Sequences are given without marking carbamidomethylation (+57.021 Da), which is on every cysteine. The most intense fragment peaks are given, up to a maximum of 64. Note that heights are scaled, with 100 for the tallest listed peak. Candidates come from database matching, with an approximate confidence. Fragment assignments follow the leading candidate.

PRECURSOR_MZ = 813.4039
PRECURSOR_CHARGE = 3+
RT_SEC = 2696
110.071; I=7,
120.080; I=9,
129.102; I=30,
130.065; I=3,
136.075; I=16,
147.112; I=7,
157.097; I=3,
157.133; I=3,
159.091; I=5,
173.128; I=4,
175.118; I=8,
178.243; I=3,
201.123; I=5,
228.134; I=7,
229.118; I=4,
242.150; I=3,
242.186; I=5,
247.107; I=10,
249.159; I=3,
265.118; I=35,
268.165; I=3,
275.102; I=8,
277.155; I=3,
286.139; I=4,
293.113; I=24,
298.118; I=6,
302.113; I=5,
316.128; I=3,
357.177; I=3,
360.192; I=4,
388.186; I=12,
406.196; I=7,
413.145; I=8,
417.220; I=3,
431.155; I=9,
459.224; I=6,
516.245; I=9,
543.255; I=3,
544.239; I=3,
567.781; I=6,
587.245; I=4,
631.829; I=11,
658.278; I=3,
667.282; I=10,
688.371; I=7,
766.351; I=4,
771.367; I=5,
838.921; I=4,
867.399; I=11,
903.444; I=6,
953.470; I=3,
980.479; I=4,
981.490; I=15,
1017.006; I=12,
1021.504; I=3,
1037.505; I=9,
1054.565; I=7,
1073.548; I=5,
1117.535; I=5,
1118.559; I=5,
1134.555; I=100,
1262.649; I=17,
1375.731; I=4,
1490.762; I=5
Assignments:
1134.555	y11
265.118	a2
129.102	int(GV-CO)
293.113	b2
1262.649	y12
136.075	imm(Y)
981.490	y18²⁺
388.186	b3-H2O
1017.006	y19²⁺
867.399	y8
631.829	y12²⁺
667.282	y6
431.155	int(EWD)
1037.505	y10
516.245	b5-H2O
413.145	int(EWD-H2O)
175.118	y1
275.102	b2-H2O
688.371	y13²⁺
228.134	int(AGV)
406.196	b3
567.781	y11²⁺
903.444	y16²⁺
298.118	int(EW-H2O)
459.224	b4-H2O
1073.548	y20²⁺
159.091	imm(W)
201.123	int(TV)
242.186	int(IK)
1490.762	y14
1117.535	y11-NH3
302.113	int(WD)
766.351	y7
1375.731	y13
838.921	y15²⁺
229.118	int(VE)
286.139	int(GVE)
173.128	int(TV-CO)
980.479	y9
544.239	int(EWDI)
417.220	y4
242.150	int(LAG)
157.097	int(GV)
357.177	int(AGVE)
268.165	int(PGI)
249.159	int(YL-CO)
316.128	int(EW)
277.155	int(YL)
Proposed sequence: EYLAGVEWDIKPGITVSM[Dioxidation]GGQR
Match probability: 90%
Other contenders: nothing close
Mass error: -2.0 ppm; Backbone bonds with an ion: 16 of 21; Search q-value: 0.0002; Precursor neutral mass: 2437.190 Da; Residues whose order the peaks leave open: E1-Y2, G5-V6, S17-M18, G19-Q21

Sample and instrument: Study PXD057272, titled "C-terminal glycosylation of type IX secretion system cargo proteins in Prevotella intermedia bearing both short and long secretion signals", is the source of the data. Derived from Prevotella intermedia ATCC 25611 = DSM 20706. Experimental condition: strain: ATCC 25611; medium: brain-heart infusion and tryptic soy broth with hemin, vitamin K and cysteine; time: 24 h growth. The digesting enzyme was trypsin. Spectrometer: Orbitrap Fusion Lumos.